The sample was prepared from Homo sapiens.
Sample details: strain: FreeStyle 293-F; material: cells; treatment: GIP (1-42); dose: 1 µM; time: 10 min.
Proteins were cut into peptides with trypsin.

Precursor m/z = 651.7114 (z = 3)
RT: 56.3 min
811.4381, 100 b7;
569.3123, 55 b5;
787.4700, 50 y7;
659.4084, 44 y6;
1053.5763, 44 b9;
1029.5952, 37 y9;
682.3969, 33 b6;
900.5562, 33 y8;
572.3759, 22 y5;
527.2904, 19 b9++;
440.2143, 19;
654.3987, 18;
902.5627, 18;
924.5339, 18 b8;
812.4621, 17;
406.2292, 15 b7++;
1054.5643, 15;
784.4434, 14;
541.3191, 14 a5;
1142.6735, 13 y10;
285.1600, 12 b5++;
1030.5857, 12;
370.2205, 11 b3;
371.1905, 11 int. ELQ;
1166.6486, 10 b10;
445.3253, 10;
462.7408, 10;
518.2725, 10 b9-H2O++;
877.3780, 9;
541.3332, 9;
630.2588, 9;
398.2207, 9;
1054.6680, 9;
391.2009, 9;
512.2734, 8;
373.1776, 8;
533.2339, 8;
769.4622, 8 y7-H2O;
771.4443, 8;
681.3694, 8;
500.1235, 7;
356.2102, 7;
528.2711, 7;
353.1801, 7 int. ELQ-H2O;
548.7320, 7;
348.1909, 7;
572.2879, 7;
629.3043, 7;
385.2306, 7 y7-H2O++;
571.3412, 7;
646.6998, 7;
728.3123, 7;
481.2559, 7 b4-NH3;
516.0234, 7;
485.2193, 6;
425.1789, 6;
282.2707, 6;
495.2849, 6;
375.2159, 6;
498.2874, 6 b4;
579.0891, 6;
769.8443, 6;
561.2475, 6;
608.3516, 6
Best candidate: RNVQALEIELQSQLALK
Match probability: 99%
Error: +3.5 ppm | Protein match: Keratin, type I cytoskeletal 10 (KRT10, P13645) | Residues: 370-386 | Organism: Homo sapiens | Order taken from the database: R1-V3, Q13-K17